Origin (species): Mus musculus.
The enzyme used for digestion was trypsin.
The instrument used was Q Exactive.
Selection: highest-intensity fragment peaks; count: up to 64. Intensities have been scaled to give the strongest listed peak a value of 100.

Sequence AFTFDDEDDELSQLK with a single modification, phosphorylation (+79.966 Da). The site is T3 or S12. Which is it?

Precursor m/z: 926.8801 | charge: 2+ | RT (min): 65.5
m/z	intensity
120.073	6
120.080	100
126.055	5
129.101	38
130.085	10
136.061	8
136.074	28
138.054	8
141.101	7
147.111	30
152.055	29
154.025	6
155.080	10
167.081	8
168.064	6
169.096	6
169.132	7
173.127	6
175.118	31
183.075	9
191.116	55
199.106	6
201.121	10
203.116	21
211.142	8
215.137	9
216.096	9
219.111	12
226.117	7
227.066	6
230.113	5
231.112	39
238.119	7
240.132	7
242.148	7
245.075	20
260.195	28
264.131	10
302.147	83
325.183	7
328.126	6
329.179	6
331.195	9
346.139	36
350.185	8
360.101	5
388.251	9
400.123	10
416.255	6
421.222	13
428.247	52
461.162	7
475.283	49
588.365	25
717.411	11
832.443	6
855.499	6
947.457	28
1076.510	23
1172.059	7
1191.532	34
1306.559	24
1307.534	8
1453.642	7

The site is T3: AFT[Phospho]FDDEDDELSQLK. Checked against y4 at 475.283, y8 at 947.457 and y10 at 1191.532: T3 fits, no fit for S12.

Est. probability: 0.99
Interpreted peaks: 120.080 imm. F, 129.101 y1-H2O, 130.085 y1-NH3, 147.111 y1, 173.127 int(LS-CO), 191.116 a2, 201.121 int(LS), 216.096 int(SQ), 219.111 b2, 227.066 int(DE-H2O), 242.148 int(QL), 245.075 int(DE), 260.195 y2, 302.147 b3-H3PO4, 329.179 int(LSQ), 360.101 int(DDE), 388.251 y3, 400.123 b3, 475.283 y4, 588.365 y5, 717.411 y6, 832.443 y7, 947.457 y8, 1076.510 y9, 1191.532 y10, 1306.559 y11, 1453.642 y12